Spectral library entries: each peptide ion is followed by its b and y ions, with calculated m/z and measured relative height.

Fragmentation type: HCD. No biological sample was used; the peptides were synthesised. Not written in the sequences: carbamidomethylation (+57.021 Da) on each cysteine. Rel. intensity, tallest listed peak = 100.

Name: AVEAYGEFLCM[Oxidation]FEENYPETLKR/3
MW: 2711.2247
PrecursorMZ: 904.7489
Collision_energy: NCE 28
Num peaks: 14
171.113 72 b2
175.119 38 y1
300.155 83 b3
371.193 31 b4
743.441 73 y6
866.887 27 y13²⁺
867.388 21 b8
923.429 32 y14²⁺
996.963 33 y15²⁺
1061.485 20 y16²⁺
1089.995 100 y17²⁺
1171.527 60 y18²⁺
1207.046 26 y19²⁺
1271.567 22 y20²⁺

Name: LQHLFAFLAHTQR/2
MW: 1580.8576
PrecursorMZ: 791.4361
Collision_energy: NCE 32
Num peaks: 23
175.119 8 y1
242.150 8 b2
303.178 3 y2
379.209 62 b3
404.225 7 y3
492.293 15 b4
541.284 13 y4
545.793 1 y9²⁺
602.335 3 y10²⁺
612.321 17 y5
639.361 7 b5
670.865 40 y11²⁺
710.398 6 b6
725.405 17 y6
857.467 4 b7
872.474 31 y7
943.511 43 y8
970.551 2 b8
1041.588 2 b9
1090.579 100 y9
1178.647 2 b10
1203.663 44 y10
1340.722 19 y11

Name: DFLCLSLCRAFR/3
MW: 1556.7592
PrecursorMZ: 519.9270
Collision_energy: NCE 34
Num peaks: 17
175.119 10 y1
263.103 24 b2
322.187 1 y2
355.182 1 y5²⁺
376.187 3 b3
393.224 2 y3
411.724 3 y6²⁺
455.240 16 y7²⁺
511.782 33 y8²⁺
536.217 1 b4
583.278 4 b9²⁺
591.797 100 y9²⁺
648.339 87 y10²⁺
692.331 2 b11²⁺
709.356 1 y5
721.873 1 y11²⁺
909.472 1 y7

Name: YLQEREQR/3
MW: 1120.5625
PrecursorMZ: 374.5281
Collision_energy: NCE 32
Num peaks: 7
175.119 68 y1
294.664 11 y4²⁺
303.178 33 y2
359.186 16 y5²⁺
423.215 69 y6²⁺
432.220 13 y3
479.757 100 y7²⁺

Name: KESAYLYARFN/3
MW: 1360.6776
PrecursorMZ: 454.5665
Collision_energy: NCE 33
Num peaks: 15
133.061 17 y1
258.145 19 b2
280.129 9 y2
335.669 11 y5²⁺
345.177 4 b3
392.211 3 y6²⁺
416.214 30 b4
436.230 20 y3
507.267 93 y4
541.785 2 b9²⁺
579.277 56 b5
670.331 100 y5
692.361 20 b6
783.415 10 y6
855.425 1 b7

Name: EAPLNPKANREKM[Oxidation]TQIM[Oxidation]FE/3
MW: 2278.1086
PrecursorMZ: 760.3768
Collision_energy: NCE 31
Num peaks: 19
148.060 64 y1
201.087 26 b2
295.129 100 y2
298.140 10 b3
411.224 6 b4
411.229 6 b8²⁺
442.164 28 y3
525.267 6 b5
546.301 2 b10²⁺
748.388 10 b13²⁺
798.912 6 b14²⁺
862.941 10 b15²⁺
877.932 31 y14²⁺
919.483 11 b16²⁺
935.495 22 b9
991.495 6 y16²⁺
993.001 13 b17²⁺
1040.022 18 y17²⁺
1066.535 9 b18²⁺

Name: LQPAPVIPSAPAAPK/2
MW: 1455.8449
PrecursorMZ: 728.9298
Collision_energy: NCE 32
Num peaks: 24
147.113 1 y1
242.150 52 b2
244.166 10 y2
315.203 2 y3
339.203 4 b3
369.711 4 y8²⁺
386.240 1 y4
410.240 5 b4
426.253 7 y9²⁺
483.293 20 y5
507.293 1 b5
524.313 30 y11²⁺
554.330 3 y6
559.832 2 y12²⁺
606.361 1 b6
608.358 6 y13²⁺
641.362 2 y7
719.445 1 b7
738.414 100 y8
851.499 17 y9
950.567 3 y10
1047.620 32 y11
1118.657 2 y12
1215.710 24 y13

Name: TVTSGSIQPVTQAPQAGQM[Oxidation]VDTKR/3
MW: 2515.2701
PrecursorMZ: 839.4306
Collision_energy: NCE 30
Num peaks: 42
175.119 15 y1
201.123 86 b2
302.171 20 b3
303.214 3 y2
383.200 2 y6²⁺
389.203 2 b4
404.262 24 y3
446.225 13 b5
447.229 2 y7²⁺
475.740 2 y8²⁺
511.258 7 y9²⁺
519.289 10 y4
533.257 7 b6
575.288 5 y10²⁺
618.357 8 y5
623.814 38 y11²⁺
646.341 3 b7
659.333 13 y12²⁺
723.362 5 y13²⁺
765.392 5 y6
773.886 15 y14²⁺
774.399 15 b8
823.420 5 y15²⁺
871.452 2 b9
871.946 100 y16²⁺
893.451 3 y7
935.976 16 y17²⁺
950.472 14 y8
970.520 1 b10
992.518 6 y18²⁺
1021.510 10 y9
1036.034 5 y19²⁺
1064.544 11 y20²⁺
1108.060 11 y21²⁺
1149.568 5 y10
1158.584 24 y22²⁺
1246.621 54 y11
1317.658 15 y12
1445.717 5 y13
1546.764 7 y14
1645.833 1 y15
1742.885 7 y16

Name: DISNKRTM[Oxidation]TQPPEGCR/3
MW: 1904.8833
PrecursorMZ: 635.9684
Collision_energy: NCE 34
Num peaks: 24
175.119 8 y1
229.118 20 b2
309.637 8 y5²⁺
316.150 4 b3
335.150 1 y2
357.698 1 b6²⁺
358.163 60 y6²⁺
392.171 13 y3
481.740 2 b8²⁺
521.214 6 y4
532.264 3 b9²⁺
596.293 13 b10²⁺
618.266 42 y5
644.819 4 b11²⁺
674.808 8 y11²⁺
714.389 2 b6
715.319 100 y6
738.856 7 y12²⁺
757.867 2 b13²⁺
795.877 10 y13²⁺
839.393 60 y14²⁺
843.378 4 y7
944.425 4 y8
1191.579 5 b10